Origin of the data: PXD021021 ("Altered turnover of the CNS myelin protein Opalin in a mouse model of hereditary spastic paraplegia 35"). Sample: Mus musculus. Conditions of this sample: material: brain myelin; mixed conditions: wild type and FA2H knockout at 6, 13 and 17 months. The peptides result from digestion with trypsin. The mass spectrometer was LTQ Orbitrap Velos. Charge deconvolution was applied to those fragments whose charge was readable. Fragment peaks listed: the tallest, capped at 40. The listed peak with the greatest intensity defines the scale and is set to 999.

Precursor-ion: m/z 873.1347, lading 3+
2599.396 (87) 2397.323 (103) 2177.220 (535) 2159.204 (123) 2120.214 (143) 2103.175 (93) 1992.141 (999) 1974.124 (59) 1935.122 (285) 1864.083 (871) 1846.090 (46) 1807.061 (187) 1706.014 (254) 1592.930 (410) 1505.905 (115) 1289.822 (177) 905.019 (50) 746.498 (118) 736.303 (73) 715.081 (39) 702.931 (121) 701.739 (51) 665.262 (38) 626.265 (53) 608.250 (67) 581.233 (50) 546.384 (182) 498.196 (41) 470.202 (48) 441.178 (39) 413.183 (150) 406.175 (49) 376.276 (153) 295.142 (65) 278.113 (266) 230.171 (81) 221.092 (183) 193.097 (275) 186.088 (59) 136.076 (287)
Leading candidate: GYGYGQGAGTLSTDK[TMT6plex]GESLGIK[TMT6plex] - secure, 99%
Modified residues: a TMT 6/10/11-plex tag on K15 and a TMT 6/10/11-plex tag on K22 | Theoretical neutral mass: 2616.3801 Da | Error: +0.8 ppm | Share of listed intensity explained: 94% | Backbone bonds with an ion: 16 of 21 | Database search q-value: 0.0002 | Species: Mus musculus | Measured neutral mass: 2616.382 Da | Residues whose order the peaks leave open: G1-Y2, K15-E17, S18-L19, G20-I21
Peak identities: 376.28 is y1 | 546.38 is y3 | 746.50 is y5 | 1289.82 is y8 | 702.93 is y9(2+) | 1505.91 is y10 | 1592.93 is y11 | 1706.01 is y12 | 1807.06 is y13 | 1864.08 is y14 | 1935.12 is y15 | 1992.14 is y16 | 2120.21 is y17 | 2177.22 is y18 | 2397.32 is y20 | 221.09 is b2 | 278.11 is b3 | 441.18 is b4 | 498.20 is b5 | 626.27 is b6 | 1974.12 is y16-H2O | 2103.18 is y17-NH3 | 2159.20 is y18-H2O | 608.25 is b6-H2O | 665.26 is b7-H2O | 736.30 is b8-H2O | 193.10 is a2 | 413.18 is a4 | 470.20 is a5 | 186.09 is int. GQ | 406.18 is int. GYGQ | 136.08 is immonium Y | 230.17 is whole tag